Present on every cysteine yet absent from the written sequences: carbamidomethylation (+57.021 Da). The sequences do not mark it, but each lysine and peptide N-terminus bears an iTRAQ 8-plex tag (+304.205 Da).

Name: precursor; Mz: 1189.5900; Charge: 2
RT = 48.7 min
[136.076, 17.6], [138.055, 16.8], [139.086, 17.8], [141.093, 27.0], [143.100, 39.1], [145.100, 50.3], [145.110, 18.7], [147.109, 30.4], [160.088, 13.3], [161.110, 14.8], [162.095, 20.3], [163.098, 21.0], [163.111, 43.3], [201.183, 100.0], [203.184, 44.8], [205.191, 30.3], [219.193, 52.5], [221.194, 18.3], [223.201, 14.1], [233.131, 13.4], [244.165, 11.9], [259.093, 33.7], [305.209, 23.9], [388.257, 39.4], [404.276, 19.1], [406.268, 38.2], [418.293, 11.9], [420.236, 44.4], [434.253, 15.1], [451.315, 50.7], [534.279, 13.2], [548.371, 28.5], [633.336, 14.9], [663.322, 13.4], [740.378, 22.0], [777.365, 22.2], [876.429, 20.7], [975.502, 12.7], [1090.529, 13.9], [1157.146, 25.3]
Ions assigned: y1 +K (451.315); b1 +D (420.236); b2 +N (534.279); b3 +E (663.322); b4 +N (777.365); b5 +V (876.429); b6 +V (975.502); b7 +N(+0.98) (1090.529); imm(Y) (136.076); cleaved tag (305.209)
Putative peptide: DNENVVN(+0.98)EYSSELEK
Conf.: firm, 98%
Other contenders: none found
Modified residues: deamidation on N7
Formula: C87[13C]14H160N24[15N]2O39
Monoisotopic mass: 2377.1746 Da
Precursor mass error: -3.9 ppm
Order not fixed by the main ion series: E8-E14

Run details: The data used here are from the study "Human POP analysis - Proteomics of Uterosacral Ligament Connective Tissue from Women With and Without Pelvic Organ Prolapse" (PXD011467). This one is from Homo sapiens. The sample: material: uterosacral ligament connective tissue. Proteolytic enzyme: trypsin. Mass spectrometer: Q Exactive.